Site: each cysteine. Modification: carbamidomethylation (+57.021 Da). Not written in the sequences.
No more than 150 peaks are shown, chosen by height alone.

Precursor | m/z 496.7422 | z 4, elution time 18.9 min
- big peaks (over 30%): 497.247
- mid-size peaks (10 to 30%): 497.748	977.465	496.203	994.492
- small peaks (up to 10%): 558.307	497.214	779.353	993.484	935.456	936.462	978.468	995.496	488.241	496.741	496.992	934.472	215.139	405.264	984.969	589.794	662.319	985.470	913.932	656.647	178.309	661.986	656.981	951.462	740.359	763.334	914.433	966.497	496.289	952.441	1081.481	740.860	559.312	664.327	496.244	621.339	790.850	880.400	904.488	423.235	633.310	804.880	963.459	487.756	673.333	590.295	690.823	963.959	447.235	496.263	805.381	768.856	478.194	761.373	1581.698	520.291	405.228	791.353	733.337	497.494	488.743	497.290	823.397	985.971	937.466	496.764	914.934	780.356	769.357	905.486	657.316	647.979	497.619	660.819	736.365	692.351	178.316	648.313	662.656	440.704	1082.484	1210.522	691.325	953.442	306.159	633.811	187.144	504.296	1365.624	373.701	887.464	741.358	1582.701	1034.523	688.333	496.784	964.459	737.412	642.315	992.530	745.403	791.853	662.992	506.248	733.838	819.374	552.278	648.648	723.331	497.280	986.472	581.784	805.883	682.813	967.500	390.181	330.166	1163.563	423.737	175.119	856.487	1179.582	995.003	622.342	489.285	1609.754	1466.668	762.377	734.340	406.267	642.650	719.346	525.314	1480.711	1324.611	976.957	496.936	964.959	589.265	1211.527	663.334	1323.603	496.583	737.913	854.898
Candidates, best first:
* KMKDTDSEEEIREAFR	very strong
Molecular formula: C82H134N24O31S | Mass error: +1.5 ppm | Intensity explained: 15% | Backbone bonds with an ion: 13 of 15 | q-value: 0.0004 | Organism: Homo sapiens | Precursor neutral mass: 1982.940 Da | Order taken from the database: K1-M2, A14-F15
Ion assignments: 175.119 = y1, 405.264 = c3, 406.267 = c3 M+1, 496.741 = prec++++, 506.248 = z4, 520.291 = c4, 581.784 = z9++, 589.794 = y9++, 590.295 = y9++ M+1, 621.339 = c5, 622.342 = c5 M+1, 633.310 = y10++, 633.811 = y10++ M+1, 661.986 = prec+++, 662.319 = prec+++ M+1, 662.656 = prec+++ M+2, 662.992 = prec+++ M+3, 682.813 = z11++, 690.823 = y11++, 691.325 = y11++ M+1, 719.346 = b6, 723.331 = b12-NH3++, 733.337 = z12++, 733.838 = z12++ M+1, 734.340 = z12++ M+2, 736.365 = c6, 740.359 = c12++, 740.860 = c12++ M+1, 741.358 = c12++ M+2, 790.850 = z13++, 791.353 = z13++ M+1, 791.853 = z13++ M+2, 804.880 = c13++, 805.381 = c13++ M+1, 805.883 = c13++ M+2, 823.397 = c7, 854.898 = z14++, 905.486 = z7+H, 913.932 = c15++, 914.433 = c15++ M+1, 914.934 = c15++ M+2, 952.441 = c8, 953.442 = c8 M+1, 1034.523 = z8+H, 1081.481 = c9, 1082.484 = c9 M+1, 1163.563 = z9+H, 1210.522 = c10, 1211.527 = c10 M+1, 1323.603 = c11, 1324.611 = c11 M+1, 1365.624 = z11+H, 1466.668 = z12+H, 1581.698 = z13+H, 1582.701 = z13+H M+1
Looks chimeric with: LTDCVVMR, 2+, precursor 497.25. Ions: 215.139 = b2, 306.159 = y2, 330.166 = b3, 405.228 = y3, 504.296 = y4, 589.265 = b5, 664.327 = y5, 688.333 = b6, 779.353 = y6, 819.374 = b7, 880.400 = y7

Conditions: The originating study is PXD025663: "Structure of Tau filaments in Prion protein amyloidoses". The sample was obtained from Homo sapiens. Conditions of this sample: material: frontal cortex; clinical group: Alzheimer disease; extract: sarkosyl-insoluble Tau fraction. The protease used was trypsin. Measured on Orbitrap Fusion Lumos (EThcD).